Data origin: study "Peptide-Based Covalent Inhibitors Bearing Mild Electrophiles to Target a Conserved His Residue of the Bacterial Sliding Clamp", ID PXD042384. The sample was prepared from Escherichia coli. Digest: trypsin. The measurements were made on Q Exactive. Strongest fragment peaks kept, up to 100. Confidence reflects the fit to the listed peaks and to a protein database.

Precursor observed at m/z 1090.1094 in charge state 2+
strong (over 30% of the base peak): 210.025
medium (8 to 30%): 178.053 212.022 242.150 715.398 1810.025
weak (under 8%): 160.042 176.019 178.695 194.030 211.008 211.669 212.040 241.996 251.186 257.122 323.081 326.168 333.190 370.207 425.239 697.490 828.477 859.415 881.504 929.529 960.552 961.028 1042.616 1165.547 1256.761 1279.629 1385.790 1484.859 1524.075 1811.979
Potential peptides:
* LQQPDIVETLITLPETQLK, 0.90
PTMs: none
Elemental formula: C98H167N23O32
Calculated monoisotopic mass: 2178.2148 Da
Error: -4.8 ppm
Intensity explained: 25%
Bonds covered: 8 of 18
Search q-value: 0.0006
Neutral mass: 2178.204 Da
Stretches of unproven order: L1-Q2, P4-I6, E8-L10, P14-K19
Labelled peaks: 242.150: b2 | 326.168: PDI internal | 370.207: b3 | 425.239: PDIV internal | 715.398: y6 | 828.477: y7 | 929.529: y8 | 961.028: y17-17(2+) | 1042.616: y9 | 1385.790: y12 | 1484.859: y13 | 1810.025: y16